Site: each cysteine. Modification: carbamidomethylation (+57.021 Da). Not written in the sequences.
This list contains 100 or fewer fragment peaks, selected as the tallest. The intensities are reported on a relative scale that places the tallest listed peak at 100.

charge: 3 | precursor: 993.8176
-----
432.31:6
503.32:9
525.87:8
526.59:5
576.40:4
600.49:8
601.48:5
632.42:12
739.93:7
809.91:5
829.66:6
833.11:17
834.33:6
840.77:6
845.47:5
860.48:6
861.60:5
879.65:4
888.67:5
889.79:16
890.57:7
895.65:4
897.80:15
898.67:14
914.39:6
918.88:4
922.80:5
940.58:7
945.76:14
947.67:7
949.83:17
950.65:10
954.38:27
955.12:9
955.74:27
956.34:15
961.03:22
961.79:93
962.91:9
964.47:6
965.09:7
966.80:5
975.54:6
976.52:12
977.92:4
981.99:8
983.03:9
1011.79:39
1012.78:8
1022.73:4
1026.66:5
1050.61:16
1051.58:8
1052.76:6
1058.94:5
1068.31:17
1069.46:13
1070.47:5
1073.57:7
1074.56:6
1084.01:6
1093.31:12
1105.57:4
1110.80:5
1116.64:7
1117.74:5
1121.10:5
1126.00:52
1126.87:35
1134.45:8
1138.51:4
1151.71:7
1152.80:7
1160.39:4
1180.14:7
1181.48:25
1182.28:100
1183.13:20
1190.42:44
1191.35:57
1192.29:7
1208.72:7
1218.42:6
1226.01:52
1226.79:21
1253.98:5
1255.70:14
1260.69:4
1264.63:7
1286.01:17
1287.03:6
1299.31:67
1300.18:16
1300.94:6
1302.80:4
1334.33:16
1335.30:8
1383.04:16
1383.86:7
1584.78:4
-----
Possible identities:
* TNS(ph)FAEDLDLEGETLLTPITHVSQLR, low, 50%
* T(ph)NSFAEDLDLEGETLLTPITHVSQLR, low, 45%
Source protein: Potassium voltage-gated channel subfamily KQT member 1 (Kcnq1, P97414)
Organism: Mus musculus
Precursor neutral mass: 2978.431 Da
Assigned peaks for the leading candidate: 503.32 is y(4), 1050.61 is y(9), 525.87 is y(9)^2+, 1151.71 is y(10), 1264.63 is y(11), 739.93 is y(13)^2+, 833.11 is y(15)^2+, 897.80 is y(16)^2+, 1011.79 is y(18)^2+, 1068.31 is y(19)^2+, 1126.00 is y(20)^2+, 1190.42 is y(21)^2+, 1226.01 is y(22)^2+, 1299.31 is y(23)^2+, 1383.04 is y(24)^2+, 1073.57 is b(9), 1121.10 is b(20)^2+, 432.31 is b(4)-H3PO4, 632.42 is b(6)-H3PO4, 860.48 is b(8)-H3PO4, 975.54 is b(9)-H3PO4, 956.34 is b(17)-H2O^2+, 965.09 is b(18)-H3PO4^2+, 954.38 is y(17)^2+ or y(25)-H2O^3+, 1051.58 is y(9) isotope, 1074.56 is b(9) isotope

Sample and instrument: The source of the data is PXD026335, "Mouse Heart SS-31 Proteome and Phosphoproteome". This one is from Mus musculus. Sample details: material: heart; extract: phosphopeptide enrichment (Fe-IMAC); method: LTQ Orbitrap Velos, CID ion trap MS/MS. The proteins underwent trypsin digestion. Fragmentation = CID. MS2 resolution: low (0.5 m/z tolerance).